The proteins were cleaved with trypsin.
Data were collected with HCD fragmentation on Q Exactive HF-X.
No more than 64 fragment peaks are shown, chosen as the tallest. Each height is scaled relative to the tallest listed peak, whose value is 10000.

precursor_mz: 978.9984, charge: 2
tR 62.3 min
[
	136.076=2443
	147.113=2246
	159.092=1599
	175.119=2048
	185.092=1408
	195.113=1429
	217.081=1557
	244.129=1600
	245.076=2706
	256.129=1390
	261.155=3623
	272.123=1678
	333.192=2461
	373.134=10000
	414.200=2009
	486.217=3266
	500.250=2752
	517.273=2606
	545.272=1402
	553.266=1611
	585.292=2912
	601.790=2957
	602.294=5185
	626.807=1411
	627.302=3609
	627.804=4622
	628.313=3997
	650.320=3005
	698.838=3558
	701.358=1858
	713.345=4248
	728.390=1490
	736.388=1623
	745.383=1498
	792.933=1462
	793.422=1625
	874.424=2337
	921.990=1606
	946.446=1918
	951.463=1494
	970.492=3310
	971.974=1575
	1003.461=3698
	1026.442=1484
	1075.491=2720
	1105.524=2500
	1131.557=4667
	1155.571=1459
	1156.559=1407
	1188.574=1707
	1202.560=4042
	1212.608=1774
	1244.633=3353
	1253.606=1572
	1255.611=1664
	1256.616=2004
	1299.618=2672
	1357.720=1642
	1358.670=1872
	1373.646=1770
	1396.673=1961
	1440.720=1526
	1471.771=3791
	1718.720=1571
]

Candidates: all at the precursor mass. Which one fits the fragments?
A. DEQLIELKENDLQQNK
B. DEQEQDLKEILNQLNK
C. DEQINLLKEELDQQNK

Pick C, DEQINLLKEELDQQNK. Count of matched b and y ions: 13 for A, 5 for B and 18 for C.

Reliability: 0.99
Identified fragments:
mz,ion
147.113,y1
261.155,y2
517.273,y4
745.383,y6
874.424,y7
1003.461,y8
1131.557,y9
1244.633,y10
1357.720,y11
1471.771,y12
736.388,y12^2
792.933,y13^2
245.076,b2
373.134,b3
486.217,b4
713.345,b6
1212.608,b10
1440.720,b12
244.129,y2-NH3
500.250,y4-NH3
217.081,a2
970.492,precursor-NH3^2